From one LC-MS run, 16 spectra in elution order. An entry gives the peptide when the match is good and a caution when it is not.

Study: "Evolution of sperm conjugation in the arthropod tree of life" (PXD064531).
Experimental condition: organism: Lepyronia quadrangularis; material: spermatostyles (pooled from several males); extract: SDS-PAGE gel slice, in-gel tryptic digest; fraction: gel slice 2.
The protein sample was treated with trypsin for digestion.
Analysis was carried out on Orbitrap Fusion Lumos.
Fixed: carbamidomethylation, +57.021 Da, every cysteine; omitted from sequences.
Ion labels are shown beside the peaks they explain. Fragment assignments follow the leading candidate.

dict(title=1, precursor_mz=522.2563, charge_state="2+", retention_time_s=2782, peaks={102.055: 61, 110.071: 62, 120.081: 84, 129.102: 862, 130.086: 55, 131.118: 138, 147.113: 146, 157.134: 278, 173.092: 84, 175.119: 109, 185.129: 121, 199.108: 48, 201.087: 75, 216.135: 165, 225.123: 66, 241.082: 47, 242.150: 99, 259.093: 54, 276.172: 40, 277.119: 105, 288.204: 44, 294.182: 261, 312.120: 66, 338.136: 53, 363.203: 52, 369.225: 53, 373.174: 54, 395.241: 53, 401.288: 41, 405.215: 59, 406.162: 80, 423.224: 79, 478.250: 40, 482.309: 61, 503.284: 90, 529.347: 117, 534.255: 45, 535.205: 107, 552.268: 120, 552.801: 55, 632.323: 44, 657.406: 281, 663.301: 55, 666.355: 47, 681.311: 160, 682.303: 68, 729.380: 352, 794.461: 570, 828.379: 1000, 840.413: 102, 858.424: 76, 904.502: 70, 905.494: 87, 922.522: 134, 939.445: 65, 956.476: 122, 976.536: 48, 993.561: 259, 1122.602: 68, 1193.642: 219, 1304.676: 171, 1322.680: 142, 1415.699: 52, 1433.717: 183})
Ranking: unidentified
Observed mass: 1042.498 Da

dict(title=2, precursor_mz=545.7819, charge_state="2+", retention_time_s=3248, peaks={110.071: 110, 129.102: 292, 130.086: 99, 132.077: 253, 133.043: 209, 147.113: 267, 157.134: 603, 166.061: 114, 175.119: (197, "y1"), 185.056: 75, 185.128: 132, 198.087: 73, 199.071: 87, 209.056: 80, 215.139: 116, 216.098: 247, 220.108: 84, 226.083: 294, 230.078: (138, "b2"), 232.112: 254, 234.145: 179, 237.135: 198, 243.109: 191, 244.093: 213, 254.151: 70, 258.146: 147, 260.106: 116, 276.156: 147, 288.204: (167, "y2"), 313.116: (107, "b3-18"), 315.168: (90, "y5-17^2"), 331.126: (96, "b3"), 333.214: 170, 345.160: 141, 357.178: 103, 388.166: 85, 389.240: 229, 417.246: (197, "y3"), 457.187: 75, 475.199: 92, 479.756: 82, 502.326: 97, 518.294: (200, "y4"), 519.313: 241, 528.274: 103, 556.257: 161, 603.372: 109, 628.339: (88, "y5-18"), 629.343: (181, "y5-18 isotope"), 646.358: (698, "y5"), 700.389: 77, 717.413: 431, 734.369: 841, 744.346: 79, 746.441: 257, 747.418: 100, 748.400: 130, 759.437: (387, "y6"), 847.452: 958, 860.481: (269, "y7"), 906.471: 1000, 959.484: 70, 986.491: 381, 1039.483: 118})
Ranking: {"DNTLQTELR isolated at M+1": "99%"}
Calculated mass: 1088.5462 Da; From protein: Uncharacterized protein (g.7348, A0A1B6EYR6); Observed mass: 1089.549 Da (M+1 peak)

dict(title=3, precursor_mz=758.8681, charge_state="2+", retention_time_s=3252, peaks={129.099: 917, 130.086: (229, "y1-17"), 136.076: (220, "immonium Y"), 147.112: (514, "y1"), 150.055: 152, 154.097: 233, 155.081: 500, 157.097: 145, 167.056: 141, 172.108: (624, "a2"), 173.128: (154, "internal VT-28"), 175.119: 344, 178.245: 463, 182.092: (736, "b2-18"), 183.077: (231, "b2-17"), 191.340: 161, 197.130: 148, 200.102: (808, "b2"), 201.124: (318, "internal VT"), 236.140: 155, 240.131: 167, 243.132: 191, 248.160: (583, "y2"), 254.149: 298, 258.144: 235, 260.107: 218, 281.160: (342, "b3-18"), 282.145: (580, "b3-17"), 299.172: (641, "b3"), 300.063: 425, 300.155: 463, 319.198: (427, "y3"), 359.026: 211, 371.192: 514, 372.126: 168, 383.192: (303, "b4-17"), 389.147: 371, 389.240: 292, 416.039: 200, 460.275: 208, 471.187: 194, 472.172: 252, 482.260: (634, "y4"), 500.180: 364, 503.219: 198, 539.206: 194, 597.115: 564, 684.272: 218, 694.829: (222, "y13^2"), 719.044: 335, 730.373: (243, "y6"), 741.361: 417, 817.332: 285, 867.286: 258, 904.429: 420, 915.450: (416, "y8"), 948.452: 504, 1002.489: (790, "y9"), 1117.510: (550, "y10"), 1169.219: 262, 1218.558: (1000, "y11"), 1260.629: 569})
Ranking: {"QAVTN[Deamidated]SANTFYATK": "99%"}
Calculated mass: 1515.7205 Da; Error: +0.7 ppm; From protein: Heat shock 70 kDa protein cognate 5 (g.26036, A0A1B6FSQ0); Observed mass: 1515.722 Da

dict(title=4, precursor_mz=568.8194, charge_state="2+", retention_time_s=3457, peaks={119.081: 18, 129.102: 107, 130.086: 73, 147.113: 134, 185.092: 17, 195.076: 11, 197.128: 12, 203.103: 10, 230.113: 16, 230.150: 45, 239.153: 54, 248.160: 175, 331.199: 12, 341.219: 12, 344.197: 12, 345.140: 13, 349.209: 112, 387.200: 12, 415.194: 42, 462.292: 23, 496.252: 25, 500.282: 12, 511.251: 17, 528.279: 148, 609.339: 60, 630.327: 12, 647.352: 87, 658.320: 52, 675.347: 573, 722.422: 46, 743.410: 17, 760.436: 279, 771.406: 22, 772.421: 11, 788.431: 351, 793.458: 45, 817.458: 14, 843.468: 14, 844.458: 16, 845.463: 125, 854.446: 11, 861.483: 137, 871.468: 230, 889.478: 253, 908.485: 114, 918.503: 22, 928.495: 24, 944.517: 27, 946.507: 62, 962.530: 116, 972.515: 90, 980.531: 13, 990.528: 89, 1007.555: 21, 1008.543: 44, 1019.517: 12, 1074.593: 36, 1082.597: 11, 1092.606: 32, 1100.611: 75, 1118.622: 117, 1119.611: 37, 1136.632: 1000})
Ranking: unassigned
Observed mass: 1135.624 Da

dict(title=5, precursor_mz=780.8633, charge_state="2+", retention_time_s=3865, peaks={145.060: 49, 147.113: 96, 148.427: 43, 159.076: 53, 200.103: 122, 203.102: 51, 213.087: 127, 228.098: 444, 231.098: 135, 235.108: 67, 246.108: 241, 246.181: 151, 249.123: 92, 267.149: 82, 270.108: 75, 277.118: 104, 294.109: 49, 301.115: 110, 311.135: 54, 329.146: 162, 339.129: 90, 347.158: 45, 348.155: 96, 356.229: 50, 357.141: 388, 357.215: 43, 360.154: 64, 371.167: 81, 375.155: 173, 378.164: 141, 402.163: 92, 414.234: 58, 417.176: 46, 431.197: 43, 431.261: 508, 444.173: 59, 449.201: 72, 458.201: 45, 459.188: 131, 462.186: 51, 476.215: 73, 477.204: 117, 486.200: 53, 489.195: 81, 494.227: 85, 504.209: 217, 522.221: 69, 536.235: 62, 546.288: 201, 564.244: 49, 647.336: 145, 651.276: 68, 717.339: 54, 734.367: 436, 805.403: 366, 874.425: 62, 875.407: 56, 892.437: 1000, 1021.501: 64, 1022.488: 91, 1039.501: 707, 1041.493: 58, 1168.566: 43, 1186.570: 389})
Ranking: no peptide assigned
Observed mass: 1559.712 Da

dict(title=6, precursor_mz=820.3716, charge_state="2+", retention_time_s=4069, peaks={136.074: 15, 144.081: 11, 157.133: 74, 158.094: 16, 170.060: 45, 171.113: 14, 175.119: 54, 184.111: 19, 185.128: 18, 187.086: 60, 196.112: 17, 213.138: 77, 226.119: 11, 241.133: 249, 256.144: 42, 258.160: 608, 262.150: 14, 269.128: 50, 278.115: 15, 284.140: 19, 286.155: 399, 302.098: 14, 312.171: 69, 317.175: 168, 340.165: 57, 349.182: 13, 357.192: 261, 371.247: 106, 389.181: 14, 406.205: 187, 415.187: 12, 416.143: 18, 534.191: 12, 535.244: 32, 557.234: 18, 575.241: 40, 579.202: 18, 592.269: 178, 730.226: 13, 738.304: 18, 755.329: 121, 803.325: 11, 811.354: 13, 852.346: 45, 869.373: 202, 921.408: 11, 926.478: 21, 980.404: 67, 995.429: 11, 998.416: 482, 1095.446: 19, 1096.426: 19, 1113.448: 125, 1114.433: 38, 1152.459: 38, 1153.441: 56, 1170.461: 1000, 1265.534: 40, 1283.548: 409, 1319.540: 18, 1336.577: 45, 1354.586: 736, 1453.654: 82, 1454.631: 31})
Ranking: no confident match
Observed mass: 1638.729 Da

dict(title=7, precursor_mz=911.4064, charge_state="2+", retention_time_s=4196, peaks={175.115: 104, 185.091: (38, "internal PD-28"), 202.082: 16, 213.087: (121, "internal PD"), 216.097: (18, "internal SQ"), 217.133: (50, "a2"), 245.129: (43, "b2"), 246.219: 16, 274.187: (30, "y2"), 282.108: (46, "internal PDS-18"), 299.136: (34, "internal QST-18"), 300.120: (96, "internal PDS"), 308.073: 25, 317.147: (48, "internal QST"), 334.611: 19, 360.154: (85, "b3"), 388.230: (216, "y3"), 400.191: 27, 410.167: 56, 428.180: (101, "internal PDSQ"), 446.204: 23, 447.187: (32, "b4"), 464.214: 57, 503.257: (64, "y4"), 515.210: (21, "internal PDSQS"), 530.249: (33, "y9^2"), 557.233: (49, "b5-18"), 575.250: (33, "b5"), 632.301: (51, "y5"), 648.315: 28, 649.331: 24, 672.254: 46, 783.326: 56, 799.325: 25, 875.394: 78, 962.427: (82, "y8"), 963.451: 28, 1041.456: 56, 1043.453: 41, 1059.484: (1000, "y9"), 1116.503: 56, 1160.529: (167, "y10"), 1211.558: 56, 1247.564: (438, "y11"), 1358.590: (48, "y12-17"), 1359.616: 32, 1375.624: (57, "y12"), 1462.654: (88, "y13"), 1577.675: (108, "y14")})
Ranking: {"FPDSQSTPAGW[Oxidation]EDNVR": "45%", "FPDSQSTP[Oxidation]AGWEDNVR": "15%"}
The peaks do not settle the modification site.
Observed mass: 1820.798 Da

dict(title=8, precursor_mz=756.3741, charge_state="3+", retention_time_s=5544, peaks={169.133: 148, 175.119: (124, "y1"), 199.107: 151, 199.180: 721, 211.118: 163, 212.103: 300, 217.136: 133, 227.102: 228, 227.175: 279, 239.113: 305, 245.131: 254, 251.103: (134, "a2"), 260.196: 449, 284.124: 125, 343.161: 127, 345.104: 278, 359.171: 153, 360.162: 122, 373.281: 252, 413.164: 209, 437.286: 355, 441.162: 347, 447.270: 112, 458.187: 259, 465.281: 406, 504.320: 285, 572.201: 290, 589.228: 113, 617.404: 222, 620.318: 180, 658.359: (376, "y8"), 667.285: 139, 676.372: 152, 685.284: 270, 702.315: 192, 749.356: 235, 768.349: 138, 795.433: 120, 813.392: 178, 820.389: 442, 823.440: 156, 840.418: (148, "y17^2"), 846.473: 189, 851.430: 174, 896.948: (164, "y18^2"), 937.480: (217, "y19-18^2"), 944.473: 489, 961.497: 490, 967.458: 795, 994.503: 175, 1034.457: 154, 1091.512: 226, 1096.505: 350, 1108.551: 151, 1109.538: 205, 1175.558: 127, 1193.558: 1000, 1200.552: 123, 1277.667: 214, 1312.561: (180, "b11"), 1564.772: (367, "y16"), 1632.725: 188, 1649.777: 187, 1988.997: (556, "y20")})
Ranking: {"DYPVIDHTYDAVVVGAGGAGLR with a sodium ion in place of a proton (+21.982 Da); the site is not settled": "40%"}
Observed mass: 2266.100 Da

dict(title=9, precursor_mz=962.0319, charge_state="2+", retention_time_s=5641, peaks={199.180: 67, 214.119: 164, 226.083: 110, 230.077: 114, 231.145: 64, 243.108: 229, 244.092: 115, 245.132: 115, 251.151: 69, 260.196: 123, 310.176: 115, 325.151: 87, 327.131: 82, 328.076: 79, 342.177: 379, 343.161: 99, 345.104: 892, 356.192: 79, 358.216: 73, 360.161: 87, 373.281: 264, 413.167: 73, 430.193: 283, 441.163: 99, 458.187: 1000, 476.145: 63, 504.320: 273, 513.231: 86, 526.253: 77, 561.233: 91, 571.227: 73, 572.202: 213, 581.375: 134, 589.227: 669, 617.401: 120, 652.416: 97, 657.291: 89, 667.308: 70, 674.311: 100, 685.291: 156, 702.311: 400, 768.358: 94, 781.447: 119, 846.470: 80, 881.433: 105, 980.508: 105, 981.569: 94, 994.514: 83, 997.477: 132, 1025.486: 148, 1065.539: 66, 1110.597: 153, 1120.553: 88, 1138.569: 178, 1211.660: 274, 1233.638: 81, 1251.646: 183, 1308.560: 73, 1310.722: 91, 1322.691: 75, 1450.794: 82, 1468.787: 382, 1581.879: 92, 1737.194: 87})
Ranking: no peptide assigned
Observed mass: 1922.049 Da

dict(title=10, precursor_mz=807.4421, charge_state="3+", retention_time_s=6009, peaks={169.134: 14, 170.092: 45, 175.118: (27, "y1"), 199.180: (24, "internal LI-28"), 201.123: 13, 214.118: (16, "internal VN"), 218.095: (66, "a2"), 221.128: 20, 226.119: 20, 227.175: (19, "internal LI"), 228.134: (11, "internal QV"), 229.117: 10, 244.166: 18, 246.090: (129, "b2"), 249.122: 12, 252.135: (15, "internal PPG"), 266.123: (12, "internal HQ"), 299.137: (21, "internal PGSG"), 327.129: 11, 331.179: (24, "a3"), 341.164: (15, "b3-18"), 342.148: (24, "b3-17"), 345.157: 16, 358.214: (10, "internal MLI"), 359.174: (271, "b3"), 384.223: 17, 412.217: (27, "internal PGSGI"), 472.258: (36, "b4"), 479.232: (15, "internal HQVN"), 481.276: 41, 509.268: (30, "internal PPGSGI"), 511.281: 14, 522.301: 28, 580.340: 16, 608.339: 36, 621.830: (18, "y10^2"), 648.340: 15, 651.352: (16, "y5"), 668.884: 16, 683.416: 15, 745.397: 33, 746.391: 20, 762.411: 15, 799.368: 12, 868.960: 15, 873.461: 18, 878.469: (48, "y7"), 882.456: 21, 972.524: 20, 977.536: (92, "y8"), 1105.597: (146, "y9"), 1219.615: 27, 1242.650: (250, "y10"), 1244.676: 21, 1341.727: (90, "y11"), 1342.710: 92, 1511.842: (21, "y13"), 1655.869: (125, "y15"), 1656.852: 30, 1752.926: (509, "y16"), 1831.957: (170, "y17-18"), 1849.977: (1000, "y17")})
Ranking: {"NMLIVPPGSGIVHQVNLE[Methyl]YLGR": "70%", "NMLIVPPGSGIVHQVNLEYLGR[Methyl]": "10%"}
The peaks do not settle the modification site.
Observed mass: 2419.304 Da

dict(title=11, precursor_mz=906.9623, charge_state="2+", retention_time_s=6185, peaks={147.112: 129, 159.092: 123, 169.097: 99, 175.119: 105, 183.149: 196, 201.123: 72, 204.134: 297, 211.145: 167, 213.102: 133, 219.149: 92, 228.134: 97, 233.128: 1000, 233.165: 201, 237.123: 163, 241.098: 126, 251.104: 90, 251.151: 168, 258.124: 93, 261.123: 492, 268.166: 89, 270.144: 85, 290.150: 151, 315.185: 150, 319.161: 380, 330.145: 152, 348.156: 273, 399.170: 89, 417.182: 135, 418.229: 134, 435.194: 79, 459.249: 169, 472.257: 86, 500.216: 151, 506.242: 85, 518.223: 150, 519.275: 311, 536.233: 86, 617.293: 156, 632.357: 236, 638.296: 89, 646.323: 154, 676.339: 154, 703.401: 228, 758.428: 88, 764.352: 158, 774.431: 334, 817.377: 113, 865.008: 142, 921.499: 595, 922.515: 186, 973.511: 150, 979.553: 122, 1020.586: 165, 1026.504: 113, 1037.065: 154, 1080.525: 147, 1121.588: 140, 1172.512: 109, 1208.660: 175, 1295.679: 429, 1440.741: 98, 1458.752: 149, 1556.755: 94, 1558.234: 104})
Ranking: not identified
Observed mass: 1811.910 Da

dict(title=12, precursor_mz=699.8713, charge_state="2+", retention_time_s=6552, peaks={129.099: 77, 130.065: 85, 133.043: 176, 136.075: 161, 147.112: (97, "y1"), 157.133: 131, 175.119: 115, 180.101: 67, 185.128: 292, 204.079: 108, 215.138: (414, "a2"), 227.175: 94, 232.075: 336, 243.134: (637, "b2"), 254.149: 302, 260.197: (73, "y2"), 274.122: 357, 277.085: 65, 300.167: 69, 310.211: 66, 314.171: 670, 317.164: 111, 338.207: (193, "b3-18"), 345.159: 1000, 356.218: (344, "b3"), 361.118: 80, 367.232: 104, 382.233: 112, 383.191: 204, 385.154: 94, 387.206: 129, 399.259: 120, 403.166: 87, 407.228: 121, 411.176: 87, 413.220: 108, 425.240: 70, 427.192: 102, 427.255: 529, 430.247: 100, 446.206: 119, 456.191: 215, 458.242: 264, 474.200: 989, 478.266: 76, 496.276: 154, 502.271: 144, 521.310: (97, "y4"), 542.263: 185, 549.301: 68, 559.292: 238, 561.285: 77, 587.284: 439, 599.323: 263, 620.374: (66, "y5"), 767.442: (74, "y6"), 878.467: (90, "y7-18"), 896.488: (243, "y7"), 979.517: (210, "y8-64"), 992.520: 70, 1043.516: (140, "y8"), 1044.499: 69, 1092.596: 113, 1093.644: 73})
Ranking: {"VE[Methyl]IM[Oxidation]EFVNFLK": "90%"}
Calculated mass: 1397.7265 Da; Error: +1.1 ppm; From protein: AAA+ ATPase domain-containing protein (g.14265, A0A1B6FTN4); Observed mass: 1397.728 Da

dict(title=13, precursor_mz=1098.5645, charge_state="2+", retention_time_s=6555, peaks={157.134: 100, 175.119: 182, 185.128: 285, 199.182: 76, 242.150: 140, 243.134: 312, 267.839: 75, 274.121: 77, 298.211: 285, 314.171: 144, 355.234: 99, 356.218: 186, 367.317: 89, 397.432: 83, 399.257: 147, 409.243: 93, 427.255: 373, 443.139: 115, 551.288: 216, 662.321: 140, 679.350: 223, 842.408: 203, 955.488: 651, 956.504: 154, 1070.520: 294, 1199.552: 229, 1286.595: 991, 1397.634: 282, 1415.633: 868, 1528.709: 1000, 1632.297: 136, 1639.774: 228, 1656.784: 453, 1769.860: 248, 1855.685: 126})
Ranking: no reliable match
Observed mass: 2195.114 Da

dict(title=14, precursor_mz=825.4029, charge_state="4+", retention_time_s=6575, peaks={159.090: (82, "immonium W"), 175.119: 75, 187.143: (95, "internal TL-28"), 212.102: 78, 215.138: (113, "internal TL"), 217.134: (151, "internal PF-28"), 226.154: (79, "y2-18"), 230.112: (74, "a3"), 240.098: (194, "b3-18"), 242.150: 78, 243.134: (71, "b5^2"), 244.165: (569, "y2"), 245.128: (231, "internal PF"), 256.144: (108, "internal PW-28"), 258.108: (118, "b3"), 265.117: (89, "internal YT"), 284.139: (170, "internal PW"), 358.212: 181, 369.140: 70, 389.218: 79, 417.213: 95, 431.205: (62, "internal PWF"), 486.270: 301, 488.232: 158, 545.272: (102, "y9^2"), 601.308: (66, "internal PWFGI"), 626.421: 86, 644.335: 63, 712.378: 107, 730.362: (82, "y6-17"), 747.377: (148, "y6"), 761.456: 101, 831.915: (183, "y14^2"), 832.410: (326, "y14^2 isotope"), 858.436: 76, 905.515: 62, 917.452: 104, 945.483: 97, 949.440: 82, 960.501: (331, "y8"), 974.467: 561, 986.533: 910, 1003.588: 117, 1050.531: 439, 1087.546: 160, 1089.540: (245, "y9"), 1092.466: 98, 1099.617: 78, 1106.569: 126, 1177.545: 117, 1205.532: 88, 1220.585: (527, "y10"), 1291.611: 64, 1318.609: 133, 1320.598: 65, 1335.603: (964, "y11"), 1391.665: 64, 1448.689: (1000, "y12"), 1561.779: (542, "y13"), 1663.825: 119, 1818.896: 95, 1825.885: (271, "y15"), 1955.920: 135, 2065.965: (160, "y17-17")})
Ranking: {"AADVKPWFGIEQEYTLLDMEGRPFGW[Oxidation]PK isolated at M+2": "75%", "AADVKPWFGIEQEYTLLDMEGRP[Oxidation]FGWPK isolated at M+2": "15%"}
The peaks do not settle the modification site.
Observed mass: 3297.582 Da (M+2 peak)

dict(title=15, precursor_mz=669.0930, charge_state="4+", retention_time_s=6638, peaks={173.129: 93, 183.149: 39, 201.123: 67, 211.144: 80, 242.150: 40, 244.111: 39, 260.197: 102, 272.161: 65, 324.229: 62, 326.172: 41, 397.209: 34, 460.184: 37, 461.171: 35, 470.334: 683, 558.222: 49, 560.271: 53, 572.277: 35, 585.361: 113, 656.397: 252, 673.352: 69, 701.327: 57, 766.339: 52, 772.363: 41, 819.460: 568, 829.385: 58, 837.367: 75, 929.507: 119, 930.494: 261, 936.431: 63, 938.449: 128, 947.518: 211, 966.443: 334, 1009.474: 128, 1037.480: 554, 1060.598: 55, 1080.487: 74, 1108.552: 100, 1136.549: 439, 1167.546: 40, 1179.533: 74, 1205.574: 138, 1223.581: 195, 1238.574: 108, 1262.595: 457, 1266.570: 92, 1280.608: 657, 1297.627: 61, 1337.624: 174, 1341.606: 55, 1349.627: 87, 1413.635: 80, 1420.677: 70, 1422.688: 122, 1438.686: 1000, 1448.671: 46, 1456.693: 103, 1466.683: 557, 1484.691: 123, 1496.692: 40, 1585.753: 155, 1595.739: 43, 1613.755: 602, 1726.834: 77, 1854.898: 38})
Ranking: unassigned
Observed mass: 2672.343 Da

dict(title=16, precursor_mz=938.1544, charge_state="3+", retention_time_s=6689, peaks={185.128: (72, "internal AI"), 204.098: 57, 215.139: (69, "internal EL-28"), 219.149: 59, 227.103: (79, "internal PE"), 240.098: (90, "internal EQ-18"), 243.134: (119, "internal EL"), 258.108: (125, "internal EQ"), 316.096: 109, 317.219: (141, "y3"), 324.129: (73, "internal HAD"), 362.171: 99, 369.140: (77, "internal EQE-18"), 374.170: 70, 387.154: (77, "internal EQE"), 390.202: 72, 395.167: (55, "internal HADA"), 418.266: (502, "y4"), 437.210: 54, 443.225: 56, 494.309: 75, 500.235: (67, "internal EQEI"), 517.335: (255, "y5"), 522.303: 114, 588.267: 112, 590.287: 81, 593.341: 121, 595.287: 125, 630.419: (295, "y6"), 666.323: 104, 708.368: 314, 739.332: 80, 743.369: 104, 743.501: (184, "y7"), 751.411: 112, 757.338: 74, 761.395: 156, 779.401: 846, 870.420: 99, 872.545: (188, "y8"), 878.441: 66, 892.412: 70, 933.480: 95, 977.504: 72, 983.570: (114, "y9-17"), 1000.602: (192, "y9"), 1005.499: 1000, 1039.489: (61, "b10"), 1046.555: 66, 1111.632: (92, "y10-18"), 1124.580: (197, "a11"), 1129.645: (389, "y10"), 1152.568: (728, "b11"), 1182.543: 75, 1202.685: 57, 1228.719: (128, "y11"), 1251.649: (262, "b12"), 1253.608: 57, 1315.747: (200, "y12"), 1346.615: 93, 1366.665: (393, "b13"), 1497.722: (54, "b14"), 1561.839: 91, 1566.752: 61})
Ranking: {"YAAIHADAPELVDMSVEQEILVTGIK": "75%"}
Observed mass: 2811.441 Da